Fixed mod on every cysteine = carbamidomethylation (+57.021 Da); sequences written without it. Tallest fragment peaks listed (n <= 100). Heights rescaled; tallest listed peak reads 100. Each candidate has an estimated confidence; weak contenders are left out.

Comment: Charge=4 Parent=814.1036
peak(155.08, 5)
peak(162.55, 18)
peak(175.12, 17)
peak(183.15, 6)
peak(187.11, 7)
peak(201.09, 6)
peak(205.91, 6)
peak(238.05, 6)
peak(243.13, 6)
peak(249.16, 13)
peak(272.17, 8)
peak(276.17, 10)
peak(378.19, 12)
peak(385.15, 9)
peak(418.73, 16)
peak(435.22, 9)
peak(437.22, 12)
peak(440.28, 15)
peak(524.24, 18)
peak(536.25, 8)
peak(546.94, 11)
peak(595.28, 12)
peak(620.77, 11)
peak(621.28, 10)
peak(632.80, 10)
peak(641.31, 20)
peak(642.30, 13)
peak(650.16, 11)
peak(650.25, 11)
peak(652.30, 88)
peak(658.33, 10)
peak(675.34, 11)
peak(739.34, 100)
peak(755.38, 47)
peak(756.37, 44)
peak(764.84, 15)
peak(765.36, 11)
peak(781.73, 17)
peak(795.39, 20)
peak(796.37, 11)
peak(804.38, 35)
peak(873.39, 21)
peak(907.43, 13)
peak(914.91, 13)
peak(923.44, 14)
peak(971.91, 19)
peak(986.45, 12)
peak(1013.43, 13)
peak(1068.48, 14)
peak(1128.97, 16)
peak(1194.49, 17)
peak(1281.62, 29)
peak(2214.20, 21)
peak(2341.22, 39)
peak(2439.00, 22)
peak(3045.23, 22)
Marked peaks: 175.12 y1 +R, 658.33 y6, 755.38 y7 +P, 378.19 y7 2+, 435.22 y8 2+ +N, 536.25 y10 2+ +SD, 1281.62 y12 +PL, 641.31 y12 2+, 873.39 y16 2+, 632.80 y12-NH3 2+, 1194.49 b11-NH3
Candidates, best first:
#1 SGYESSERNSNSPISMDMPLSDNPSTSAHR	weak, 60%
Precursor neutral mass: 3252.385 Da

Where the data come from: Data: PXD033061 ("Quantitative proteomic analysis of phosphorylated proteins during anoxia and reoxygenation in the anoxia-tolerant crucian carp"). Taxonomy: Carassius carassius. Proteolytic enzyme: trypsin. Measured on Q Exactive.